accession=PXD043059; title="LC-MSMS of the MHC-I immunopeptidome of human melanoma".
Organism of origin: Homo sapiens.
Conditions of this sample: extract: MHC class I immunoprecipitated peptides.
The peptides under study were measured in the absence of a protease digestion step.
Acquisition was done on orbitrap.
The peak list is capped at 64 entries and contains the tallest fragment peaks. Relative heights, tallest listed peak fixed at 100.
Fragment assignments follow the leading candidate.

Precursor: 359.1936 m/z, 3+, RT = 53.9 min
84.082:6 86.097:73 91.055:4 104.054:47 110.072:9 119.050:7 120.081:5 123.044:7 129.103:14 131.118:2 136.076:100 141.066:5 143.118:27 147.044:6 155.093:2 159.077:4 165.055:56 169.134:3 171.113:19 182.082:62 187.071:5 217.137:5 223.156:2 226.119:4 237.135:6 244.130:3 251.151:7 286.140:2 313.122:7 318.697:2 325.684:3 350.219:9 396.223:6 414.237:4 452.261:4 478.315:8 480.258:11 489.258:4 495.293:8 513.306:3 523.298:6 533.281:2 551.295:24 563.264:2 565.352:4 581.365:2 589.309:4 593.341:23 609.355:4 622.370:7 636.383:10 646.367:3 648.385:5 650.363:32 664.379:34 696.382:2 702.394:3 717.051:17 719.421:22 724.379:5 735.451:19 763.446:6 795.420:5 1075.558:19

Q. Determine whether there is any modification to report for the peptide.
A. Negative.

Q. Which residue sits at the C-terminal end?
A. Tyrosine (Y).

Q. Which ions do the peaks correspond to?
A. 182.082 (y1), 313.122 (y2), 563.264 (y4), 171.113 (b2), 286.140 (b3), 414.237 (b4), 513.306 (b5), 650.363 (b6), 325.684 (b6++), 763.446 (b7), 396.223 (b4-H2O), 495.293 (b5-H2O), 143.118 (a2), 622.370 (a6), 735.451 (a7), 1075.558 (precursor), 159.077 (int. AD-CO), 187.071 (int. AD), 223.156 (int. HL-CO), 237.135 (int. VH), 244.130 (int. DK), 251.151 (int. HL), 350.219 (int. VHL), 478.315 (int. KVHL), 480.258 (int. DKVH), 84.082 (imm(K-NH3)), 86.097 (imm(L/I)), 104.054 (imm(M)), 110.072 (imm(H)), 136.076 (imm(Y))

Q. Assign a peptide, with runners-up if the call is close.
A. VADKVHLMY (99%)